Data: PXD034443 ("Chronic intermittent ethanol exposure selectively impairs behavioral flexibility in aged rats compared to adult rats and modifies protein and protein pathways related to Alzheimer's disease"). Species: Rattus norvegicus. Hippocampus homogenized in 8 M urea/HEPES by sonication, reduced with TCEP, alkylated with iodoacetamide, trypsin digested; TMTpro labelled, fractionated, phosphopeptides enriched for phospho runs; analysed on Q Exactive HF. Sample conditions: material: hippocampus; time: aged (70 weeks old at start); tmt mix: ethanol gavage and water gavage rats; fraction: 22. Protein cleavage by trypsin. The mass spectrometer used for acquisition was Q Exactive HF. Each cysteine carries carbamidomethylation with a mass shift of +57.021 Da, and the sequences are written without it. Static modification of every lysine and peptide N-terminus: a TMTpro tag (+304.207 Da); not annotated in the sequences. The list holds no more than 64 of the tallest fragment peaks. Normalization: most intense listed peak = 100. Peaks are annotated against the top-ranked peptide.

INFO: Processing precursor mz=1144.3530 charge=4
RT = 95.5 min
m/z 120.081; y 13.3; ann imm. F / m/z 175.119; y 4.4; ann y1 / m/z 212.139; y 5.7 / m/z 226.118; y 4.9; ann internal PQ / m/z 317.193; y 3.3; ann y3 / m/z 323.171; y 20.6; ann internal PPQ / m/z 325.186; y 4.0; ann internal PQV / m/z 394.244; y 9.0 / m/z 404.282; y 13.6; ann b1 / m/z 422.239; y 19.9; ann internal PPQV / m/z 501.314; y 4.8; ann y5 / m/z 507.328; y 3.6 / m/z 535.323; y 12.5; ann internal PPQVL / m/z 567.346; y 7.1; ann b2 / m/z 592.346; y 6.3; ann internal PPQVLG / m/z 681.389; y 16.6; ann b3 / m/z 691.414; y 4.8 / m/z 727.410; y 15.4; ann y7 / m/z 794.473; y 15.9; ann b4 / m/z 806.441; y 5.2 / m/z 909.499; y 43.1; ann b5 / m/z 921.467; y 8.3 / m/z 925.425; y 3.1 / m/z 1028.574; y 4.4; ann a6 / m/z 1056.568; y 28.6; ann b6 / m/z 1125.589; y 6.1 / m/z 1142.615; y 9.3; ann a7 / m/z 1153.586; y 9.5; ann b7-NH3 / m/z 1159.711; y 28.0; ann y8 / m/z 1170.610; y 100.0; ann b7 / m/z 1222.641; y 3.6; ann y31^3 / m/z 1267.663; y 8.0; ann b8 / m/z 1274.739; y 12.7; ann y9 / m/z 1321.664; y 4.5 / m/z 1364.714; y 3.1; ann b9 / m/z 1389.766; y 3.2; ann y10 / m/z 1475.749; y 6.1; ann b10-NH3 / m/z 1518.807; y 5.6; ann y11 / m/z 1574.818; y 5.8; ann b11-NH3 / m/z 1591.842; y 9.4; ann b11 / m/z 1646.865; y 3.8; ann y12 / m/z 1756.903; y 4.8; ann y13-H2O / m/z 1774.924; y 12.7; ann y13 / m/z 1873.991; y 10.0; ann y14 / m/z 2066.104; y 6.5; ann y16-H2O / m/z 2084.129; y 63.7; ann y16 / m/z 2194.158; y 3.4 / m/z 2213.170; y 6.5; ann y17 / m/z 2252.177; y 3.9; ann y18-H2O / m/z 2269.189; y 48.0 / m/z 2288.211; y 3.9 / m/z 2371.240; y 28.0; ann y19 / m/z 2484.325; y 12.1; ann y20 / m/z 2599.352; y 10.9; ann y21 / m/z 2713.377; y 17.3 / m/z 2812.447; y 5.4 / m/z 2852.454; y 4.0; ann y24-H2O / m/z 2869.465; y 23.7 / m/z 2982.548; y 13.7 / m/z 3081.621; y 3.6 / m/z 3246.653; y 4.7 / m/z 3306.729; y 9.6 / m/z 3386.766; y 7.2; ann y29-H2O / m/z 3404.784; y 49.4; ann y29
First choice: VYNLDFNPPQVLGVDDITGEPLVQQEDDKPEALAAR
Probability correct: 99%
Lower-ranked matches: n/a
Elemental formula: C191[13C]14H323N47[15N]4O66 | Calculated monoisotopic mass: 4573.3837 Da | Intensity explained: 78% | Bonds covered: 26 of 35 | Species: Rattus norvegicus | Order not fixed by the main ion series: Q10-V11, L12-D15, T18-G19, P21-L22, P30-E31, A32-L33